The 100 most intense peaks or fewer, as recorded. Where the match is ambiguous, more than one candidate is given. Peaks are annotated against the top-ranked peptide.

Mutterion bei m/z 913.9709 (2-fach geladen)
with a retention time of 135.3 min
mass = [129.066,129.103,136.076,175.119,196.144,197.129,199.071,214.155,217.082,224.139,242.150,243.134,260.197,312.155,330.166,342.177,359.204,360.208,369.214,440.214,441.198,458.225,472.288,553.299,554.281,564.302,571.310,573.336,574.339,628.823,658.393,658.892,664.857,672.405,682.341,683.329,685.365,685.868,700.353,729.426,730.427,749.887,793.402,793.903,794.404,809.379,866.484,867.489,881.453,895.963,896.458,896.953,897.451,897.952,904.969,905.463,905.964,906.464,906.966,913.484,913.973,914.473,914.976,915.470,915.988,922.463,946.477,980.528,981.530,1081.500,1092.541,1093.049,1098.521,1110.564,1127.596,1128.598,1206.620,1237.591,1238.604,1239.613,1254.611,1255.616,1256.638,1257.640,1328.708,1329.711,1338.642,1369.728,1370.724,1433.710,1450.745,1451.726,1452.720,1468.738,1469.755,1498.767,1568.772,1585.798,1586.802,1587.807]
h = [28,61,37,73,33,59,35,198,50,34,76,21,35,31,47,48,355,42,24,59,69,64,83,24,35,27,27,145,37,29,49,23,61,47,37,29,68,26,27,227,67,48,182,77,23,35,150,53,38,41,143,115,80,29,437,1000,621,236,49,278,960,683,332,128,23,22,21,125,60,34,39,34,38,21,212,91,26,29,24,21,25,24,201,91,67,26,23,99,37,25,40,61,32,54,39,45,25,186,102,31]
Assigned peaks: 175.12 y1, 199.07 SE-H2O internal, 214.16 a2, 217.08 SE internal, 224.14 b2-H2O, 242.15 b2, 243.13 EL internal, 312.16 b3-NH3, 330.17 ISE internal, 342.18 y3-NH3, 359.20 y3, 360.21 y3 M+1, 440.21 b4-H2O, 441.20 b4-NH3, 458.23 b4, 472.29 y4, 553.30 b5-H2O, 554.28 b5-NH3, 564.30 y10(2+), 571.31 b5, 573.34 y5, 574.34 y5 M+1, 628.82 y11(2+), 672.41 y6, 682.34 b6-H2O, 683.33 b6-NH3, 685.37 y12(2+), 685.87 y12(2+) M+1, 700.35 b6, 729.43 y7, 730.43 y7 M+1, 749.89 y13(2+), 793.40 y14(2+), 793.90 y14(2+) M+1, 794.40 y14(2+) M+2, 866.48 y8, 867.49 y8 M+1, 904.97 parent-H2O(2+), 905.46 parent-NH3(2+), 905.96 parent-NH3(2+) M+1, 906.46 parent-NH3(2+) M+2, 906.97 parent-NH3(2+) M+3, 913.97 parent(2+), 914.47 parent(2+) M+1, 914.98 parent(2+) M+2, 915.47 parent(2+) M+3, 980.53 y9, 981.53 y9 M+1, 1081.50 b9-NH3, 1098.52 b9, 1110.56 y10-NH3, 1127.60 y10, 1128.60 y10 M+1, 1237.59 b11-NH3, 1238.60 b11-NH3 M+1, 1239.61 b11-NH3 M+2, 1254.61 b11, 1255.62 b11 M+1, 1256.64 y11, 1257.64 y11 M+1, 1338.64 b12-NH3, 1369.73 y12, 1370.72 y12 M+1, 1450.75 b13-H2O, 1451.73 b13-NH3, 1452.72 b13-NH3 M+1, 1468.74 b13, 1498.77 y13, 1568.77 y14-NH3, 1585.80 y14, 1586.80 y14 M+1, 1587.81 y14 M+2
Possible identities:
1. QISELEFNHGVTLPSR (confidence 0.99)
Mods: none | Molecular formula: C80H127N23O26 | Share of listed intensity explained: 86% | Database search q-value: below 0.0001 | Taxon: Drosophila melanogaster

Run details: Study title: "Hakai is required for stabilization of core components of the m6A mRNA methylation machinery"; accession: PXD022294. Sample from Drosophila melanogaster. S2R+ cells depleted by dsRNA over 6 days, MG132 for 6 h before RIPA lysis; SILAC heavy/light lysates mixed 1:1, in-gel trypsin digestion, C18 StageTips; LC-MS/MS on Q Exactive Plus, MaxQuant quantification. Recorded for this sample: strain: S2R+; material: cells; genotype: control knockdown (lacZ dsRNA). Cleavage enzyme: trypsin. Recorded with HCD fragmentation (instrument: Q Exactive Plus).